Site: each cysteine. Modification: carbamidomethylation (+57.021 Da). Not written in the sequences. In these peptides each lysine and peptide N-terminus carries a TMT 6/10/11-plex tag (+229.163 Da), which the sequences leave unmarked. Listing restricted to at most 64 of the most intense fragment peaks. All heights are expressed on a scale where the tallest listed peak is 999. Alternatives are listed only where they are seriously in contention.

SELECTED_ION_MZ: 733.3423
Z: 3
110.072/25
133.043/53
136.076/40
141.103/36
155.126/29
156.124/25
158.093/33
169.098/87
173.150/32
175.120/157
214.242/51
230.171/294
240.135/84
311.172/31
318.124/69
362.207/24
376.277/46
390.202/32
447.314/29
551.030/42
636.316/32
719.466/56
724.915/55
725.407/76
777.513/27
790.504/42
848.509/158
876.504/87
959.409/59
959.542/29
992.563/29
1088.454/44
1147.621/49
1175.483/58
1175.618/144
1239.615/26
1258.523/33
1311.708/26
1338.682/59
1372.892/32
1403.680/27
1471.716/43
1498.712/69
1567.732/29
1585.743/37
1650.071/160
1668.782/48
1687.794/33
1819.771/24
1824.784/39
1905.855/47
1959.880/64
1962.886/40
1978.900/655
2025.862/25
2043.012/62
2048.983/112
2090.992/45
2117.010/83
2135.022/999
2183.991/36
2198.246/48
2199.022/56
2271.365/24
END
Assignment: CKEM(+15.99)SEYCSTLCR (99%)
PTMs: oxidation on M4; Elemental formula: C83[13C]8H150N22[15N]2O30S4; Mass error: +0.4 ppm; Bond coverage: 7 of 12; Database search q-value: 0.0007; Order not fixed by the main ion series: K2-E3, Y7-C8, S9-C12
Fragment ions:
* 133.043 = C(cam) immonium
* 136.076 = Y immonium
* 158.093 = y1-17
* 175.120 = y1
* 230.171 = cleaved tag
* 318.124 = y2-17
* 362.207 = a1
* 390.202 = b1
* 636.316 = y5
* 719.466 = a2
* 848.509 = a3
* 876.504 = b3
* 959.409 = y7
* 959.542 = b4-64
* 1088.454 = y8
* 1175.483 = y9
* 1175.618 = b6-64
* 1239.615 = b6
* 1258.523 = y10-64
* 1338.682 = b7-64
* 1498.712 = b8-64
* 1585.743 = b9-64

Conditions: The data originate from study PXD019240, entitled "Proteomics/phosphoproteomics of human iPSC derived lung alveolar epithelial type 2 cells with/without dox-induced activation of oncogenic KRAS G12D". Taxon: Homo sapiens. Sample conditions: strain: iPSC line with NKX2-1 GFP and SFTPC tdTomato reporters; material: iPSC-derived alveolar epithelial type 2 cells; genotype: doxycycline-inducible KRAS G12D in AAVS1; extract: whole proteome; tmt mix: doxycycline vs vehicle. Protease used: trypsin. Instrument | Q Exactive HF-X. Peaks come from MaxQuant's processed lists, in which most multiply charged fragments are given as 1+.